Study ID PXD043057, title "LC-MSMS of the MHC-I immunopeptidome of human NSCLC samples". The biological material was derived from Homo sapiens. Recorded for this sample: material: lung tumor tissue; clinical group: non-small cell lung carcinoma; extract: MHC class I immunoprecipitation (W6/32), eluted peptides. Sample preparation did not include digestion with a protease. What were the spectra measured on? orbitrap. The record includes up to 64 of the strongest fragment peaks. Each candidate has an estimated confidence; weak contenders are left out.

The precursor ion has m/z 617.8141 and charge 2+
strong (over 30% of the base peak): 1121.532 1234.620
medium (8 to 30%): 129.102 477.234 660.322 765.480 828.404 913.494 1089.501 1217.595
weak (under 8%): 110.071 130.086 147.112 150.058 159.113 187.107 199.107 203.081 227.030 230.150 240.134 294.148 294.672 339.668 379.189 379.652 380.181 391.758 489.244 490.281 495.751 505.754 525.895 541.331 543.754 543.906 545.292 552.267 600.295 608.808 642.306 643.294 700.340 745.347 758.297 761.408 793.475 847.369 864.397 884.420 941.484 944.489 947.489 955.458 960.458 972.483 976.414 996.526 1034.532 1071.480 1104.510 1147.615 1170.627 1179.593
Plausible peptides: {"KESERDRAML": "good"}
Elemental formula: C49H87N17O18S
Calculated monoisotopic mass: 1233.6136 Da
Mass error: +0.1 ppm
Backbone bonds with an ion: 5 of 9
Source protein: Protein OS-9 (OS9, Q13438)
Residues: 482-491
Species: Homo sapiens
Observed mass: 1233.614 Da
Order taken from the database: K1-E2, S3-E4, R5-D6, R7-A8
Fragment assignments:
230.15: a2
240.13: b2-H2O
489.24: y8^2
490.28: y4
543.75: b9-NH3^2
552.27: b9^2
608.81: precursor-H2O^2
745.35: b6
761.41: y6
884.42: b7-NH3
944.49: a8
955.46: b8-NH3
960.46: y8-NH3
972.48: b8
1089.50: y9-NH3
1234.62: precursor